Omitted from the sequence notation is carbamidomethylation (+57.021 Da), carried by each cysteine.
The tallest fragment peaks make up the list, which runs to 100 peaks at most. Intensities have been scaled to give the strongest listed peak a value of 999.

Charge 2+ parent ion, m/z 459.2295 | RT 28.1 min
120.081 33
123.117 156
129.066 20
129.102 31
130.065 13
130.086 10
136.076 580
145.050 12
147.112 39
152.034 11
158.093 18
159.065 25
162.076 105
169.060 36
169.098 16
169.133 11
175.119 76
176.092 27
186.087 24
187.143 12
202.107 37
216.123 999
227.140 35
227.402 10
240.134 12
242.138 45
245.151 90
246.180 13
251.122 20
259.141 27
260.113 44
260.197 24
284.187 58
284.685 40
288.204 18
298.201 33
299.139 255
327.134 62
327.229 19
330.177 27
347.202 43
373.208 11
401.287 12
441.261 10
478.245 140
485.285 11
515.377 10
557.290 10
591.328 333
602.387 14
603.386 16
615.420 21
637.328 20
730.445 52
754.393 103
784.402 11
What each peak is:
136.076,Imm-Y
158.093,y1-NH3
175.119,y1
259.141,y2-NH3
299.139,a2
327.134,b2
330.177,y3-NH3
347.202,y3
478.245,y4
591.328,y5
754.393,y6
Peptide: YYLMATR - near certain, 99%
Modifications: none
Precursor mass error: -3.5 ppm
Share of listed intensity explained: 42%
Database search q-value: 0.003
Source protein: Phosphoenolpyruvate-dependent phosphotransferase system (ptsP, P37177)
Protein's organism: Escherichia coli
Measured neutral mass: 916.444 Da

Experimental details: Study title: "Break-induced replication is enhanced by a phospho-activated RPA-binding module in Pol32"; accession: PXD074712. Species listed for the study: Escherichia coli and Saccharomyces cerevisiae. Sample conditions: material: recombinant Trx-Pol32 RBM (aa 248-264) fusion protein expressed in E. coli; treatment: in vitro kinase reaction with TAP-tagged Cka2. The proteins were cleaved with trypsin. Acquired on Orbitrap Exploris 480 with HCD.